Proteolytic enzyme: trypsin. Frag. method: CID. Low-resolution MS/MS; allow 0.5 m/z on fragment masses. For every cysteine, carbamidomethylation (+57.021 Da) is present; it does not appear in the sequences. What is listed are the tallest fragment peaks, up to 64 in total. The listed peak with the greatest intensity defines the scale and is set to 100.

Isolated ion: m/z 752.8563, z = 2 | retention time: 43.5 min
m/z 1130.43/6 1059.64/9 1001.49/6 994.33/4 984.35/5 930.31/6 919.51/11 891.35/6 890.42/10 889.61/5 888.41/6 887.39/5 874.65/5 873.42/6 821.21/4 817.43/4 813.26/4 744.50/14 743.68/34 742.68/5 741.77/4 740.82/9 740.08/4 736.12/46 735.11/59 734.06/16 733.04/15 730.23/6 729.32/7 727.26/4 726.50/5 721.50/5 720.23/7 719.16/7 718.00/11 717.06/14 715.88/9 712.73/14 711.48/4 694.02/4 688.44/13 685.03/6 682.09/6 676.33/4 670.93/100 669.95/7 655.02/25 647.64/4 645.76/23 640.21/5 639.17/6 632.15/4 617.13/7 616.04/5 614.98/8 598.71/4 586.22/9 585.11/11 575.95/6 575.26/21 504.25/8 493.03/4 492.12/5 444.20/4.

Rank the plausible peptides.
ITCADANAIAEEAR, probability 99%

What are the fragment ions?
ion	m/z
y4	504.25
y5	575.26
y12++	645.76
y6	688.44
b7-NH3	729.32
p-H2O++	743.68
b8	817.43
y8	873.42
b10	1001.49
y10	1059.64

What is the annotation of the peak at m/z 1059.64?
The ion y10 accounts for m/z 1059.64: the last 10 residues (DANAIAEEAR), charge 1+.

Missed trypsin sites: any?
No missed sites.

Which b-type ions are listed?
b8 and b10.

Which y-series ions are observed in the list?
y4, y5, y6, y8, y10 and y12.